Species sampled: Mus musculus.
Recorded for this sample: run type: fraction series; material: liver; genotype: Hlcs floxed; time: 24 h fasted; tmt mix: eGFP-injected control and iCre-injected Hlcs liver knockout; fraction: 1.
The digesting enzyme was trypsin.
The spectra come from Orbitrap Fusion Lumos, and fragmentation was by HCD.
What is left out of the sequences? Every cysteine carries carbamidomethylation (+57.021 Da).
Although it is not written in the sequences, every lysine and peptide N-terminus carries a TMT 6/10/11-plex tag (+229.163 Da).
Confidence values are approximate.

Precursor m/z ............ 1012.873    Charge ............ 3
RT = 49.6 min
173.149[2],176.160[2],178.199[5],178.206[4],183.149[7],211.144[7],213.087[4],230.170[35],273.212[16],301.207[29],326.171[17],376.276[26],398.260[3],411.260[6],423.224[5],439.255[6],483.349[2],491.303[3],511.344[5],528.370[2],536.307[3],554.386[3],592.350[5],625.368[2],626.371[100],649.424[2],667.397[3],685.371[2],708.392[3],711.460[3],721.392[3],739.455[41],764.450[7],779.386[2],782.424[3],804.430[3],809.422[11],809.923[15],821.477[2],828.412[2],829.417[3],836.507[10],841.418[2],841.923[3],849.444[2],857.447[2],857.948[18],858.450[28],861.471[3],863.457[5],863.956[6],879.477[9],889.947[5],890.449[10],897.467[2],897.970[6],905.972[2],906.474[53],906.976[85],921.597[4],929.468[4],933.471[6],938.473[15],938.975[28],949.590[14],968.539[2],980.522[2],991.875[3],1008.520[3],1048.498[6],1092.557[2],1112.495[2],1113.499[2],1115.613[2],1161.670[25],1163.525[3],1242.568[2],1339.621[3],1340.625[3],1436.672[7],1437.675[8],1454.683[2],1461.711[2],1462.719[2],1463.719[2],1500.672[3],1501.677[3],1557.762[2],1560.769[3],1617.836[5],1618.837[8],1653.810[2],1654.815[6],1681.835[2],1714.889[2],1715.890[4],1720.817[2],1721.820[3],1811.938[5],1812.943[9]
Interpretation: APLDIPIPDPPPKDDEM[+15.9949]ETDK
Reliability: 99%
Mods: oxidation on M17 | Chemical formula: C126[13C]12H221N26[15N]3O44S | Bond coverage: 15 of 20 | Protein: Proteasome activator complex subunit 2 (Psme2, P97372) | Species: Mus musculus | Precursor neutral mass: 3035.597 Da | Order not fixed by the main ion series: P8-D9, P12-D14, D15-M17
Fragment matches: 230.170 tag ion | 273.212 a1 | 301.207 b1 | 326.171 int(PLD) | 376.276 y1 | 398.260 b2 | 423.224 int(PIPD) | 439.255 int(PLDI) | 483.349 a3 | 491.303 y2 | 511.344 b3 | 536.307 int(PLDIP) | 592.350 y3 | 626.371 b4 | 649.424 int(PPPK) | 667.397 int(PPKD) | 685.371 int(PKDD) | 711.460 a5 | 721.392 y4 | 739.455 b5 | 764.450 int(PPPKD) | 782.424 int(PPKDD) | 804.430 y5-CH4SO | 809.422 y10-CH4SO(2+) | 809.923 y10-CH4SO(2+) isotope | 836.507 b6 | 841.418 y10(2+) | 841.923 y10(2+) isotope | 857.948 y11-CH4SO(2+) | 858.450 y11-CH4SO(2+) isotope | 879.477 int(PPPKDD) | 889.947 y11(2+) | 890.449 y11(2+) isotope | 906.474 y12-CH4SO(2+) | 906.976 y12-CH4SO(2+) isotope | 921.597 a7 | 929.468 y12-H2O(2+) | 933.471 y6-CH4SO | 938.473 y12(2+) | 938.975 y12(2+) isotope | 949.590 b7 | 1048.498 y7-CH4SO | 1112.495 y7 | 1113.499 y7 isotope | 1161.670 b9 | 1163.525 y8-CH4SO | 1617.836 y10-CH4SO | 1618.837 y10-CH4SO isotope | 1681.835 y10 | 1714.889 y11-CH4SO | 1715.890 y11-CH4SO isotope | 1811.938 y12-CH4SO | 1812.943 y12-CH4SO isotope